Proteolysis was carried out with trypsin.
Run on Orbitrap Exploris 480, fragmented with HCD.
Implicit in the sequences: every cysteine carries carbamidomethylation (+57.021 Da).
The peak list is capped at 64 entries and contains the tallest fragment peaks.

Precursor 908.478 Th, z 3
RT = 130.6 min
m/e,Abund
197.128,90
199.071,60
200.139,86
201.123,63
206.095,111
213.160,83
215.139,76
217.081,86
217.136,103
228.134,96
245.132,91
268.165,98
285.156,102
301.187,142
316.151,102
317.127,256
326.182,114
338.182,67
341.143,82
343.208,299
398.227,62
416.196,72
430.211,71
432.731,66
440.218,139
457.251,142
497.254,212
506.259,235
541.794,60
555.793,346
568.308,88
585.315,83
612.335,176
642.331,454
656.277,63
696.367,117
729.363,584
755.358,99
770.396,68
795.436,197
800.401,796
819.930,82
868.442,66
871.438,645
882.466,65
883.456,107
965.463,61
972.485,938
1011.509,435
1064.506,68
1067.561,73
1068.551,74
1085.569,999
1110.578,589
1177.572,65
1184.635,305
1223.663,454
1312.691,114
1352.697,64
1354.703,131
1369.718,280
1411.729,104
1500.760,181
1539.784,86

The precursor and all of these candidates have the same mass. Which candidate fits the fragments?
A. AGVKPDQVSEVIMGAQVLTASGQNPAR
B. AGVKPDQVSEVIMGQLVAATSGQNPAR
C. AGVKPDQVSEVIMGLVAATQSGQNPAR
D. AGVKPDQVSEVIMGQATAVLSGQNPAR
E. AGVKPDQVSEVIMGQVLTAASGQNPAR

AGVKPDQVSEVIMGQVLTAASGQNPAR, candidate E. The matched b and y ions number 23 for A, 26 for B, 22 for C, 25 for D and 29 for E.

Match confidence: 99%
Fragment matches: int(LT-H2O) (197.13), int(SE-H2O) (199.07), a3 (200.14), int(VI) (213.16), int(LT) (215.14), int(SE) (217.08), int(IM-CO) (217.14), b3 (228.13), int(IM) (245.13), int(GQV) (285.16), int(VSE) (316.15), int(MGQ) (317.13), y3-NH3 (326.18), int(PDQ) (341.14), y3 (343.21), int(MGQV) (416.20), int(IMGQ) (430.21), b9-H2O^2 (432.73), y4 (457.25), b10-H2O^2 (497.25), b10^2 (506.26), b11^2 (555.79), b6 (568.31), y5 (585.32), b12^2 (612.34), y6 (642.33), b7 (696.37), y7 (729.36), b15^2 (770.40), b8 (795.44), y8 (800.40), b16^2 (819.93), y9 (871.44), b9 (882.47), y10 (972.49), b10 (1011.51), y11-H2O (1067.56), y11-NH3 (1068.55), y11 (1085.57), b11 (1110.58), y12 (1184.64), b12 (1223.66), y13 (1312.69), y14-NH3 (1352.70), b13 (1354.70), y14 (1369.72), b14 (1411.73), y15 (1500.76), b15 (1539.78)